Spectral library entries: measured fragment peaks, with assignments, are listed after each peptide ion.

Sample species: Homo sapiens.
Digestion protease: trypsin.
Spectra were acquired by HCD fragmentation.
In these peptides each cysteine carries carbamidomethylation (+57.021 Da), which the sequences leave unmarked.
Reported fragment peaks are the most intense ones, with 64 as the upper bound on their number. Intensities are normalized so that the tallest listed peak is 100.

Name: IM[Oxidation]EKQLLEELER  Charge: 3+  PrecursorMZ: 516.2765
112.087 = 3 <immonium R-NH3>
120.081 = 4
129.102 = 12
133.086 = 3
169.133 = 3
175.119 = 21 <y1>
180.102 = 25
197.128 = 5 <b2-CH4SO>
199.180 = 4
215.139 = 5 <internal LE-CO>
240.134 = 7
243.133 = 4 <internal LE>
244.100 = 4
261.126 = 9 <b2>
269.124 = 3
277.084 = 3 <internal M[Oxidation]E>
278.668 = 4
287.134 = 3 <y2-NH3>
304.161 = 9 <y2>
314.659 = 3 <b5-H2O²⁺>
323.664 = 4 <b5²⁺>
324.690 = 4
326.170 = 3 <b3-CH4SO>
334.209 = 3
354.165 = 3
357.696 = 6
366.209 = 22
380.206 = 7 <b6²⁺>
386.202 = 4 <internal EKQ>
390.168 = 3 <b3>
390.751 = 8
407.196 = 2
414.237 = 5
417.245 = 25 <y3>
422.750 = 14
471.291 = 3
494.941 = 7 <precursor-CH4SO³⁺>
499.279 = 4
518.263 = 8 <b4>
528.278 = 6 <y4-H2O>
546.287 = 39 <y4>
579.329 = 7 <y9²⁺>
582.323 = 5 <b5-CH4SO>
618.329 = 3 <a5>
628.312 = 4 <b5-H2O>
634.845 = 4 <y10-H2O²⁺>
646.321 = 21 <b5>
657.320 = 14 <y5-H2O>
675.329 = 100 <y5>
685.366 = 6 <y11-CH4SO²⁺>
695.408 = 7 <b6-CH4SO>
708.356 = 2 <y11-H2O²⁺>
709.358 = 4
714.383 = 4
717.367 = 27 <y11²⁺>
731.409 = 4 <a6>
741.397 = 3 <b6-H2O>
742.379 = 3 <b6-NH3>
759.405 = 22 <b6>
788.412 = 38 <y6>
872.490 = 3 <b7>
901.494 = 13 <y7>
1012.526 = 3 <y8-NH3>
1029.552 = 10 <y8>
Assignment confidence: 0.99

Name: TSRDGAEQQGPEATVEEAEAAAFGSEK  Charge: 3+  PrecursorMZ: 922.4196
102.055 = 25 <immonium E>
110.072 = 49
120.081 = 59 <immonium F>
129.102 = 33 <y1-H2O>
130.086 = 29 <y1-NH3>
141.102 = 31
147.113 = 26 <y1>
155.081 = 23 <internal GP>
169.096 = 44
196.181 = 21
201.087 = 12 <internal AE>
226.117 = 20
227.103 = 28 <internal PE>
233.165 = 69
244.094 = 11 <internal DGA>
261.158 = 71
281.208 = 23
284.124 = 24 <internal GPE>
298.139 = 25 <internal PEA>
420.210 = 54 <y4>
567.276 = 61 <y5>
588.270 = 23 <b6>
629.278 = 22
638.313 = 49 <y6>
664.295 = 15 <b13²⁺>
705.817 = 49 <b14-H2O²⁺>
709.350 = 55 <y7>
714.814 = 22 <b14²⁺>
715.321 = 25 <b14²⁺ M+1>
717.309 = 27 <b7>
742.406 = 32
743.405 = 39
755.850 = 12 <b15-NH3²⁺>
756.352 = 13 <b15-NH3²⁺ M+1>
764.349 = 26 <b15²⁺>
780.387 = 52 <y8>
802.368 = 25
829.372 = 24
835.050 = 12
835.384 = 42
837.929 = 28
845.371 = 41 <b8>
853.440 = 11
886.459 = 100
909.431 = 74 <y9>
945.434 = 14 <a9>
973.431 = 62 <b9>
980.462 = 62 <y10>
1011.449 = 23
1013.481 = 28
1023.481 = 12
1030.456 = 65 <b10>
1109.501 = 51 <y11>
1203.046 = 34
1238.551 = 94 <y12>
1252.074 = 35
1256.546 = 11 <b12>
1327.586 = 23 <b13>
1337.602 = 31 <y13>
1438.656 = 30 <y14>
1439.634 = 22
1563.735 = 30
1564.718 = 14
1674.848 = 49
Assignment confidence: 0.99

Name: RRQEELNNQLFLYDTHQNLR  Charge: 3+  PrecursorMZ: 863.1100
101.072 = 14 <immonium Q>
102.055 = 15 <immonium E>
110.072 = 60 <immonium H>
115.087 = 17
120.081 = 47 <immonium F>
129.102 = 100
136.076 = 44 <immonium Y>
147.059 = 12
147.113 = 14
169.097 = 12
175.119 = 51 <y1>
178.053 = 44
181.060 = 16
183.113 = 10
201.123 = 33
210.025 = 70
213.087 = 13
226.119 = 13
244.165 = 11
258.108 = 10 <internal QE>
334.185 = 10 <y5²⁺>
350.181 = 12 <b5²⁺>
367.167 = 11
504.239 = 14
520.769 = 25 <b8²⁺>
570.798 = 57
576.283 = 13 <b9-NH3²⁺>
577.649 = 10
584.792 = 57 <b9²⁺>
621.282 = 10
627.338 = 40
636.317 = 10
640.767 = 11
641.337 = 42 <b10²⁺>
667.358 = 27 <y5>
682.326 = 16 <b5-NH3>
692.340 = 10
700.861 = 10
701.466 = 12
714.871 = 40 <b11²⁺>
715.368 = 51 <b11²⁺ M+1>
739.040 = 26
757.916 = 12
768.411 = 69 <y6>
771.381 = 12
784.372 = 12
790.019 = 16
796.533 = 10
857.439 = 10 <precursor-NH3³⁺>
857.762 = 41
883.432 = 37 <y7>
893.193 = 16
910.464 = 55 <b14²⁺>
911.441 = 12
993.515 = 10
1046.502 = 53 <y8>
1117.547 = 11
1120.025 = 10
1159.574 = 38 <y9>
1212.598 = 31
1264.622 = 11 <b10-NH3>
1306.639 = 38 <y10>
1307.621 = 29
1420.699 = 13
Assignment confidence: 0.99

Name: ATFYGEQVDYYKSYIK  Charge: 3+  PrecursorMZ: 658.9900
100.076 = 12
101.072 = 13 <immonium Q>
102.056 = 8 <immonium E>
103.054 = 3
110.061 = 5
110.072 = 18
115.087 = 3
116.071 = 3
120.081 = 100 <immonium F>
127.087 = 5
129.066 = 4
129.102 = 31 <y1-H2O>
130.086 = 10 <y1-NH3>
136.076 = 50 <immonium Y>
141.066 = 3
145.097 = 15 <a2>
147.113 = 13 <y1>
155.082 = 6 <b2-H2O>
157.133 = 3
158.093 = 5
159.077 = 6 <internal GE-CO>
169.134 = 3
173.092 = 11 <b2>
175.119 = 29
178.053 = 5
183.113 = 3
183.149 = 3
187.072 = 9 <internal GE>
197.129 = 3
200.139 = 4
201.123 = 3
210.025 = 4
215.139 = 4
221.093 = 5 <internal YG>
221.128 = 8
233.165 = 4
240.097 = 4 <internal EQ-H2O>
243.134 = 4
251.102 = 4 <internal SY>
258.108 = 5 <internal EQ>
260.088 = 7
260.197 = 6 <y2>
261.160 = 3
271.177 = 9
283.144 = 18 <internal FY-CO>
292.166 = 3 <a3>
302.150 = 9 <b3-H2O>
311.139 = 4 <internal FY>
315.130 = 10 <internal GEQ>
350.134 = 4 <internal YGE>
368.159 = 3 <internal FYG>
372.192 = 9
418.245 = 6
488.248 = 3
492.281 = 3 <y4-H2O>
510.294 = 8 <y4>
571.283 = 4
638.388 = 4 <y5>
645.328 = 5 <y10-NH3²⁺>
746.861 = 4
801.452 = 6 <y6>
964.516 = 6 <y7>
1079.539 = 10 <y8>
1178.602 = 6 <y9>
Assignment confidence: 0.99